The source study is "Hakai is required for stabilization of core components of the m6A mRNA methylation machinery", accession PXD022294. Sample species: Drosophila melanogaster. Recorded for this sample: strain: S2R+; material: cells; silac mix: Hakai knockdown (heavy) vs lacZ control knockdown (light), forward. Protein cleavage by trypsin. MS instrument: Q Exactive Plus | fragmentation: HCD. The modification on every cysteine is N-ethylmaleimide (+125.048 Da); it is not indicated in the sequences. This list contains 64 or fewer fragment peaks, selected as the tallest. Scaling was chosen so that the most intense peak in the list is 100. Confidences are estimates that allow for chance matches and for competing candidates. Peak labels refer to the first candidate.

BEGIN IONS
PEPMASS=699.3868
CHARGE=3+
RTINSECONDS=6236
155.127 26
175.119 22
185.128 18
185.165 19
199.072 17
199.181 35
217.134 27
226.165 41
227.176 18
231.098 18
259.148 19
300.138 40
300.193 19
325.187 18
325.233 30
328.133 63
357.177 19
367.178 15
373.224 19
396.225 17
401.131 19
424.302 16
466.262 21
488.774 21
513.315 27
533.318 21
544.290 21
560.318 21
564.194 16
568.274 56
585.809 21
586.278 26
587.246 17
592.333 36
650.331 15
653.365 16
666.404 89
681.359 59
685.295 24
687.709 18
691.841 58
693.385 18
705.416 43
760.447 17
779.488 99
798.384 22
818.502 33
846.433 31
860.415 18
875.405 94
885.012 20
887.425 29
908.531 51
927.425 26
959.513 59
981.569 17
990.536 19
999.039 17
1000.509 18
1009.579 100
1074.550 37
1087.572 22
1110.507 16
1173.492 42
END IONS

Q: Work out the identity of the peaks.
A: y1 = 155.127; y2 = 226.165; int TE = 231.098; a2 = 300.138; y3 = 325.233; b2 = 328.133; int EIN = 357.177; y4 = 424.302; b9²⁺ = 544.290; y10-H2O²⁺ = 560.318; b10-H2O²⁺ = 585.809; b11-H2O²⁺ = 650.331; y6 = 666.404; precursor-H2O³⁺ = 693.385; y7 = 779.488; b7 = 846.433; y16²⁺ = 885.012; y8 = 908.531; b8 = 959.513; y17-NH3²⁺ = 990.536; y17²⁺ = 999.039; y9 = 1009.579; b9 = 1087.572

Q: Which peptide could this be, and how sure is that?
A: VCVK[+8.0142]PEGLQTEINQVVAK[+8.0142]
Confidence in the match: secure
Competing matches: -